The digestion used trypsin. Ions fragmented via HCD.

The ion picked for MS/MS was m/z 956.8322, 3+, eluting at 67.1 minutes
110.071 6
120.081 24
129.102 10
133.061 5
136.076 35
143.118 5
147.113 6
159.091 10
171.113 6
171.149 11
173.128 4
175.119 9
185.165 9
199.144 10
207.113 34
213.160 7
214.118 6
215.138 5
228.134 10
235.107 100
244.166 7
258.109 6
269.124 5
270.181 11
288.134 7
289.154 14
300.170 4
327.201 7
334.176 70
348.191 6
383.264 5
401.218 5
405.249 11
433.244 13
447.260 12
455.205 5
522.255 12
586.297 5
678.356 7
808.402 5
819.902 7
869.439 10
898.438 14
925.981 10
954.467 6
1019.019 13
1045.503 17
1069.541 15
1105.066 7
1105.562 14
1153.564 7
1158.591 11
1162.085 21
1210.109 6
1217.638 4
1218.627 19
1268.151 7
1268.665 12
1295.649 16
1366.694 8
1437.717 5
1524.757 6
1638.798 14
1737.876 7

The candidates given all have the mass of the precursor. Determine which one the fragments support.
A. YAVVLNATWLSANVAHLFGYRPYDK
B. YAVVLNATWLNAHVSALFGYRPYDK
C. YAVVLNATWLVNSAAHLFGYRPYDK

Result: C, YAVVLNATWLVNSAAHLFGYRPYDK.

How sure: 99%
Ion assignments: 147.113 (y(1)+), 522.255 (y(4)+), 678.356 (y(5)+), 898.438 (y(7)+), 1045.503 (y(8)+), 1158.591 (y(9)+), 1295.649 (y(10)+), 1366.694 (y(11)+), 1437.717 (y(12)+), 1524.757 (y(13)+), 1638.798 (y(14)+), 819.902 (y(14)++), 1737.876 (y(15)+), 869.439 (y(15)++), 925.981 (y(16)++), 1019.019 (y(17)++), 1069.541 (y(18)++), 1105.066 (y(19)++), 1162.085 (y(20)++), 1218.627 (y(21)++), 1268.151 (y(22)++), 235.107 (b(2)+), 334.176 (b(3)+), 433.244 (b(4)+), 129.102 (y(1)-H2O+), 1153.564 (y(20)-NH3++), 1210.109 (y(21)-NH3++), 207.113 (a(2)+), 405.249 (a(4)+), 143.118 (internal-AV-CO), 171.113 (internal-AV), 171.149 (internal-VV-CO), 185.165 (internal-VL-CO), 199.144 (internal-VV), 213.160 (internal-VL), 214.118 (internal-VN), 228.134 (internal-LN), 270.181 (internal-AVV), 288.134 (internal-TW), 300.170 (internal-WL), 327.201 (internal-VLN), 383.264 (internal-AVVL), 401.218 (internal-TWL), 110.071 (imm(H)), 120.081 (imm(F)), 136.076 (imm(Y)), 159.091 (imm(W)), 1105.562 (y(19)++ isotope)